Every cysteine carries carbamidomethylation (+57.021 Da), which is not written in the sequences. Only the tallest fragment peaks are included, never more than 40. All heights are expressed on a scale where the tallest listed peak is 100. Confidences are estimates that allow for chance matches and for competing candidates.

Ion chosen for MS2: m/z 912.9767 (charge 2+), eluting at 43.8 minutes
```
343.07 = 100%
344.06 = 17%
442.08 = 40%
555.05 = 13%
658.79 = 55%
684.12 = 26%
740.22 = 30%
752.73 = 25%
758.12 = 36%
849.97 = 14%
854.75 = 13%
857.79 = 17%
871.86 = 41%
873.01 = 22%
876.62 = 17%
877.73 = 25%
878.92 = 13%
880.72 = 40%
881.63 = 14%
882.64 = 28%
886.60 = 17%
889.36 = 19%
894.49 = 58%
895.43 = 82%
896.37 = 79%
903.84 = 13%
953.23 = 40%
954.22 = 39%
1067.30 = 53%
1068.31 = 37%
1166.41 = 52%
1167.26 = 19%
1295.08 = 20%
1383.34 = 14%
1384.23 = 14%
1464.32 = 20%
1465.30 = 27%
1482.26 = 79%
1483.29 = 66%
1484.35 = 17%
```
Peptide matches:
#1 EAASATQVNPTAEIVPAR (prob. 90%)
Modified residues: none; Calculated mass: 1823.9377 Da; Intensity explained: 38%; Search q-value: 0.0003; Measured neutral mass: 1823.939 Da; Residues the ladder does not order: E1-Q7, P10-A12, P16-R18
Peak labels:
```
343.07 = 100% = y3
344.06 = 17% = ?
442.08 = 40% = y4
555.05 = 13% = y5
658.79 = 55% = ?
684.12 = 26% = y6
740.22 = 30% = b8-H2O
752.73 = 25% = ?
758.12 = 36% = b8
849.97 = 14% = ?
854.75 = 13% = ?
857.79 = 17% = ?
871.86 = 41% = ?
873.01 = 22% = ?
876.62 = 17% = ?
877.73 = 25% = ?
878.92 = 13% = ?
880.72 = 40% = ?
881.63 = 14% = ?
882.64 = 28% = ?
886.60 = 17% = ?
889.36 = 19% = ?
894.49 = 58% = ?
895.43 = 82% = ?
896.37 = 79% = ?
903.84 = 13% = parent-H2O++
953.23 = 40% = y9
954.22 = 39% = ?
1067.30 = 53% = y10
1068.31 = 37% = y10 isotope
1166.41 = 52% = y11
1167.26 = 19% = y11 isotope
1295.08 = 20% = ?
1383.34 = 14% = b14
1384.23 = 14% = b14 isotope
1464.32 = 20% = b15-H2O
1465.30 = 27% = ?
1482.26 = 79% = ?
1483.29 = 66% = ?
1484.35 = 17% = ?
```

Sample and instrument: The protease here was trypsin. Fragmentation type: CID. Low-resolution MS/MS; allow 0.5 m/z on fragment masses.